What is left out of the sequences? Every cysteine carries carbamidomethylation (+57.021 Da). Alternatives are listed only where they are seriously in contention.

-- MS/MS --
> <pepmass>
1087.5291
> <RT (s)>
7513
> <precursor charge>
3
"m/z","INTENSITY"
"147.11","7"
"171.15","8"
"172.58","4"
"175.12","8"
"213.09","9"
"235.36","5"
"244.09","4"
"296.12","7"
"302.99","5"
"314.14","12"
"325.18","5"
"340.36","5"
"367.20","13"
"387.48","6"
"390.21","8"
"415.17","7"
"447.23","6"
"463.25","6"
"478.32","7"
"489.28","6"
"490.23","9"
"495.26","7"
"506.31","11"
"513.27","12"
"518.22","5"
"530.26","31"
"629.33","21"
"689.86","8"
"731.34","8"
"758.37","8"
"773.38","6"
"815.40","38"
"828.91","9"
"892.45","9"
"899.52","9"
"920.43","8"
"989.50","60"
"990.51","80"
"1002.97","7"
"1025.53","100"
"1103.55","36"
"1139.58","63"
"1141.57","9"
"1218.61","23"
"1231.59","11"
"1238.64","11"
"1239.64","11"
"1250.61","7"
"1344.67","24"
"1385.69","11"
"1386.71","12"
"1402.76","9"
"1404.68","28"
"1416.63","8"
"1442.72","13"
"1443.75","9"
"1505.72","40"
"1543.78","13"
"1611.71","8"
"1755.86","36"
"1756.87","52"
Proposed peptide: VVAVHPLGGCPMGETPDTGFVNPLGEVYGYK (firm)
Elemental formula: C147H222N36O44S2
Protein's organism: Bdellovibrio bacteriovorus
Stretches of unproven order: V1-H5, P6-C10, P11-M12, G13-E14, P16-D17, P23-L24, G29-Y30
Annotated peaks:
- y_1, 147.11
- a_2, 171.15
- internal PD, 213.09
- internal TPD-H2O, 296.12
- internal TPD, 314.14
- internal NPL, 325.18
- y_3, 367.20
- a_5, 478.32
- b_5, 506.31
- y_9^2+, 513.27
- internal PDTGF, 518.22
- y_4, 530.26
- y_5, 629.33
- y_6, 758.37
- y_7, 815.40
- y_17-NH3^2+, 920.43
- b_10, 990.51
- b_20-H2O^2+, 1002.97
- y_9, 1025.53
- y_10, 1139.58
- b_12, 1218.61
- y_11, 1238.64
- y_11 13C, 1239.64
- y_12, 1385.69
- b_14, 1404.68
- y_13, 1442.72
- b_15, 1505.72
- y_14, 1543.78
- y_16, 1755.86
- y_16 13C, 1756.87

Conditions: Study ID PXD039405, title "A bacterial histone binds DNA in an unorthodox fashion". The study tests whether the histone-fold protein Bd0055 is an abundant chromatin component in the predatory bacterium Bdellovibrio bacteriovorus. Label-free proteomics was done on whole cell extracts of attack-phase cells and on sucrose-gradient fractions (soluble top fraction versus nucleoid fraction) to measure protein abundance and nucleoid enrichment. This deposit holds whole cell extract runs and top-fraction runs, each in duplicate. Sample conditions: organism: Bdellovibrio bacteriovorus; material: cells; extract: whole cell extract; method: Q Exactive, HCD, 120 min gradient. Protein digestion was performed with trypsin. Acquired with HCD fragmentation.